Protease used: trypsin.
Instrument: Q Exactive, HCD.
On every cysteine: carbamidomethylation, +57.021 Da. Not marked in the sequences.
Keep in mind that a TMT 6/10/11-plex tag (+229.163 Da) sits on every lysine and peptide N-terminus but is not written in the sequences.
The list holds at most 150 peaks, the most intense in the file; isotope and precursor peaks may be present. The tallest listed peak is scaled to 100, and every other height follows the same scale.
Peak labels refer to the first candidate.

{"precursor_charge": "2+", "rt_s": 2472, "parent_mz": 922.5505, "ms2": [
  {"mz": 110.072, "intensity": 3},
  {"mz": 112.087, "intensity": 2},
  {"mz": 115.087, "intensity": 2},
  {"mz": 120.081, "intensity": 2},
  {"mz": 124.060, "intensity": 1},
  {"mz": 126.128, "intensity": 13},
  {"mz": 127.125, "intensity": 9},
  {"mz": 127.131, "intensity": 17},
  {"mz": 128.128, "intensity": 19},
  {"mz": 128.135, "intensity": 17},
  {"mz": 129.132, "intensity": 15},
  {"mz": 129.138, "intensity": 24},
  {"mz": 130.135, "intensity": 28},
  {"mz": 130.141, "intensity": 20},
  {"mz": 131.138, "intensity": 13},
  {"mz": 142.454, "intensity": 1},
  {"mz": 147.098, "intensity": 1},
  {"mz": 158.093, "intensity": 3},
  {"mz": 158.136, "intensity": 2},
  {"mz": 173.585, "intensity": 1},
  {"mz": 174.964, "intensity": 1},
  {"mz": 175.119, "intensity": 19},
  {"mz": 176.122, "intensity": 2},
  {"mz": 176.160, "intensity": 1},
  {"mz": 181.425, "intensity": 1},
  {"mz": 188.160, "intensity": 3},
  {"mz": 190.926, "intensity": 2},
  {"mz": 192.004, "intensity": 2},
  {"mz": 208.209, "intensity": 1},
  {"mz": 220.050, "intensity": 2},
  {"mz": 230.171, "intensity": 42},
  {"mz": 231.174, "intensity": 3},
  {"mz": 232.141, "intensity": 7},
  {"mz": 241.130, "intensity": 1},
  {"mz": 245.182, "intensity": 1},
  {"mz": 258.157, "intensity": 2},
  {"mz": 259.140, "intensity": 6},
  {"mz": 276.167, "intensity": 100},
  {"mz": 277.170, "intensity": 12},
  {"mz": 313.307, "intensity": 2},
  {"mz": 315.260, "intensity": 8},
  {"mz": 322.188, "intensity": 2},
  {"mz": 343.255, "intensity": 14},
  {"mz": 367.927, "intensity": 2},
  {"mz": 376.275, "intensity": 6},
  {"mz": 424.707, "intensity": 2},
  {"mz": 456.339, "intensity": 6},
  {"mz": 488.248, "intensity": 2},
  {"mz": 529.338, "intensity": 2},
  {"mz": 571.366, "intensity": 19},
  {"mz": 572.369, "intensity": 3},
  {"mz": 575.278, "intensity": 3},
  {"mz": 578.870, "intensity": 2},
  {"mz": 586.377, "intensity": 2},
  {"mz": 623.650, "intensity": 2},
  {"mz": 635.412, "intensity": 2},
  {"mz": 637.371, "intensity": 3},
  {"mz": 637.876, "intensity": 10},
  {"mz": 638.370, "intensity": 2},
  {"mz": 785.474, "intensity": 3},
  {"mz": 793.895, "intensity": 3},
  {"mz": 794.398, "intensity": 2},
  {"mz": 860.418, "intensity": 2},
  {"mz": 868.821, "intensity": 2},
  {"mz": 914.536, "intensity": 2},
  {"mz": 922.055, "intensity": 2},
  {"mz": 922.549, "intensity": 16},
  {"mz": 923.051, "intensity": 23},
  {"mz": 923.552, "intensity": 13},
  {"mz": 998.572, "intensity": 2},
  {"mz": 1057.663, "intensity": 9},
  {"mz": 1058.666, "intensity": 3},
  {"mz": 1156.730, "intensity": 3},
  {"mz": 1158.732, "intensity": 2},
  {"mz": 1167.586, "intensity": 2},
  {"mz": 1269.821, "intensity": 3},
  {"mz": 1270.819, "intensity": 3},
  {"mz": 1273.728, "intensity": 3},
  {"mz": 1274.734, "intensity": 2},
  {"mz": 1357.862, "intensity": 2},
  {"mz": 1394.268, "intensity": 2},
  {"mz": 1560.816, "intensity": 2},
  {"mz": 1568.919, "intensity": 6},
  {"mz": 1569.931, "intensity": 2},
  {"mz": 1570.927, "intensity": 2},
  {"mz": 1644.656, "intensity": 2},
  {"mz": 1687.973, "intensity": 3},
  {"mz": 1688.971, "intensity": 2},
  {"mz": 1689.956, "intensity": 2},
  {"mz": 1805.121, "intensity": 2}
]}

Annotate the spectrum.
y2 276.167; whole tag 230.171; tag reporter 130.135; tag reporter 129.138; precursor++ isotope 923.051; tag reporter 130.141; tag reporter 128.128; y1 175.119; b3 571.366; tag reporter 128.135; tag reporter 127.131; precursor++ 922.549; tag reporter 129.132; b1 343.255; tag reporter 126.128; tag reporter 131.138; precursor++ 2nd isotope 923.552; y2 isotope 277.170; tag reporter 127.125; b5 1057.663; a1 315.260; y2-NH3 259.140; b2 456.339; b10 1568.919; y1-NH3 158.093; y9++ 637.371; b7 1269.821; b5 isotope 1058.666; b3 isotope 572.369; b6 1156.730; y9 1273.728; whole tag isotope 231.174; y5 575.278; b7 isotope 1270.819; immonium R-NH3 112.087; y9 isotope 1274.734; b10 2nd isotope 1570.927; int(IDK) 586.377; y4 488.248; b6++ 578.870; b10 isotope 1569.931; b7++ 635.412; y2-H2O 258.157; y1 isotope 176.122

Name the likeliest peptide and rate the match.
LIDKEVISPDTR, 0.99

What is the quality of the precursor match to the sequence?
The expected m/z is 922.5483, making the error +2.4 ppm.

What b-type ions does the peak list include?
b1, b2, b3, b5, b6, b7 and b10.

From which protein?
NADH-cytochrome b5 reductase 3 (Cyb5r3, Q9DCN2), residues 47 to 58.

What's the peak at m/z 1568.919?
Ion b10 is the peak at m/z 1568.919: the first 10 residues (LIDKEVISPD), charge 1+.